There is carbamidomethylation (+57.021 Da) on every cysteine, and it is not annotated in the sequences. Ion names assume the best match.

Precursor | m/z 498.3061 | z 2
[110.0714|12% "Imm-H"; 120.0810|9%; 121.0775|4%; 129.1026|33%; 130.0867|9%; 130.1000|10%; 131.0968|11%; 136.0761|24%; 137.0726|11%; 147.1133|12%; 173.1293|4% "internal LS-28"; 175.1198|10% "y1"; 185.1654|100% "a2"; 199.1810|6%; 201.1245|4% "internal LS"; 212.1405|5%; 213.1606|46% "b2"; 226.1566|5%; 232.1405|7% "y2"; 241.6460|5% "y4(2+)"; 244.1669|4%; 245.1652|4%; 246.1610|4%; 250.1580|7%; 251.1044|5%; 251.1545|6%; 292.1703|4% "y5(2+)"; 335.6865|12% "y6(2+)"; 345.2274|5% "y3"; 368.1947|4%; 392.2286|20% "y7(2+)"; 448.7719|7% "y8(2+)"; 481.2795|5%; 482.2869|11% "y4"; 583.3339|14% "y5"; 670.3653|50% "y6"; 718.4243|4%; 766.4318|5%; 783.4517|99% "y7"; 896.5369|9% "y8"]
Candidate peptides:
1. VILSTHLGR (99%)
Modifications: none | Formula: C44H78N14O12 | Calculated mass: 994.5924 Da | Precursor error: +5.3 ppm | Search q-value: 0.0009 | Neutral mass: 994.598 Da | Order not shown by the fragments: none

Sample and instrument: Organism: Arabidopsis thaliana. The protease used was trypsin. The measurements used Orbitrap Exploris 240 as the mass spectrometer and HCD for fragmentation.